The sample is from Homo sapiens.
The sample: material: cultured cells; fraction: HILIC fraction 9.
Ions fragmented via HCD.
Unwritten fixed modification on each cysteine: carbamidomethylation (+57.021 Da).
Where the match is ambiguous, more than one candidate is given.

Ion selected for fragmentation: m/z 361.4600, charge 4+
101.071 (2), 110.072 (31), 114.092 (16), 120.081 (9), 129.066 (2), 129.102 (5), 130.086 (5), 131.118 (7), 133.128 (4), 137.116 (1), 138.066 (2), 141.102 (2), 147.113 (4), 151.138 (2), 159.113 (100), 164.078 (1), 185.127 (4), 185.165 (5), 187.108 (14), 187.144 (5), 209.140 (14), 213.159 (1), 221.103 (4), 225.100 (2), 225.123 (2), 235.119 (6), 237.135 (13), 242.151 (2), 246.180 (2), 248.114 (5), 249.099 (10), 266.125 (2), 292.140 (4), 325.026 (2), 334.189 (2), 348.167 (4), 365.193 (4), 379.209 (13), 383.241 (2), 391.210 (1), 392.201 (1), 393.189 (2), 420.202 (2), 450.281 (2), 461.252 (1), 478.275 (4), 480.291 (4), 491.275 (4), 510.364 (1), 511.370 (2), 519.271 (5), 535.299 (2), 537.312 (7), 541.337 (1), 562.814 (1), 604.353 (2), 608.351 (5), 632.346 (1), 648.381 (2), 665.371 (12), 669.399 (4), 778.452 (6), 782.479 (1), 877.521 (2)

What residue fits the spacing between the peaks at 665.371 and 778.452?
The match is leucine or isoleucine (L/I): gap 113.081, residue mass 113.084.

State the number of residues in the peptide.
Its length is 14 residues.

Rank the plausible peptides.
SVLQ[+0.9840]HVLGAGPHVK
Conf.: 95%
Not ruled out: SVLQHVLGAGPHVK with an M+1 precursor (prob. 5%)
Deamidation and a 13C precursor both add about 1 Da.

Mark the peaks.
147.113 (y1), 246.180 (y2), 383.241 (y3), 480.291 (y4), 537.312 (y5), 608.351 (y6), 877.521 (y9), 187.108 (b2), 665.371 (b6), 778.452 (b7), 129.102 (y1-H2O), 130.086 (y1-NH3), 159.113 (a2), 101.071 (GA-CO internal), 129.066 (GA internal), 185.165 (VL-CO internal), 209.140 (HV-CO internal), 213.159 (VL internal), 235.119 (PH internal), 237.135 (HV internal), 242.151 (LGA internal), 292.140 (GPH internal), 334.189 (PHV internal), 391.210 (GPHV internal), 110.072 (H immonium)